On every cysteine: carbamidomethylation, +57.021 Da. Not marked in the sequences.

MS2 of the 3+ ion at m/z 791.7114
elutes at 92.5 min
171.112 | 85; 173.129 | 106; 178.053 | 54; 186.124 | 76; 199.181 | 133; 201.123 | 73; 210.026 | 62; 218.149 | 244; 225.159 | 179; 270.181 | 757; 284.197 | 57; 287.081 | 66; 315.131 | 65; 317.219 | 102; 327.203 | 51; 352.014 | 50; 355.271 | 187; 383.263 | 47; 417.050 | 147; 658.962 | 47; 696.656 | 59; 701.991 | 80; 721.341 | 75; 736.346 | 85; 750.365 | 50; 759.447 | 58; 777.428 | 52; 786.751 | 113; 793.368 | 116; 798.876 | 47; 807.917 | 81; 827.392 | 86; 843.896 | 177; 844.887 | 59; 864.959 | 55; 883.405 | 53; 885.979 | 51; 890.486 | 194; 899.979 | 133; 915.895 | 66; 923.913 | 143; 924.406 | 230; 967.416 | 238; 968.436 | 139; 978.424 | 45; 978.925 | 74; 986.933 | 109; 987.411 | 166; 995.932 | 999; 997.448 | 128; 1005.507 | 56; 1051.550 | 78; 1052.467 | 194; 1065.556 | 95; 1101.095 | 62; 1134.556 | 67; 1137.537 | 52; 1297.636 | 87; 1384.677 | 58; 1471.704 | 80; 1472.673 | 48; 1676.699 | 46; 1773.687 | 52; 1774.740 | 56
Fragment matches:
y2 +AK 218.149
y3 +V 317.219
y8 759.447
y9 +M 890.486
y10 +D 1005.507
y11 +E 1134.556
y12 +Y 1297.636
y13 +S 1384.677
y14 +S 1471.704
y14(2+) 736.346
y15(2+) +N 793.368
y16(2+) +T 843.896
y17(2+) +C 923.913
y18(2+) +S 967.416
y19(2+) +G 995.932
y20(2+) +I 1052.467
y20(3+) 701.991
y22(2+) +GL 1137.537
b3 +VGL 270.181
b4 +I 383.263
y2-NH3 201.123
y19-H2O(2+) 986.933
y19-NH3(2+) 987.411
a4 355.271
int. GL 171.112
int. GLI 284.197
Best candidate: VGLIGSCTNSSYEDMGRSAAVAK
ID confidence: 99%
Modified residues: only the fixed ones
Monoisotopic mass: 2372.1100 Da
Error: +1.0 ppm
Bond coverage: 16 of 22
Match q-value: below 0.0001

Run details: The study covers Homo sapiens and Mus musculus. The protein sample was treated with trypsin for digestion. Note that the instrument was Q Exactive.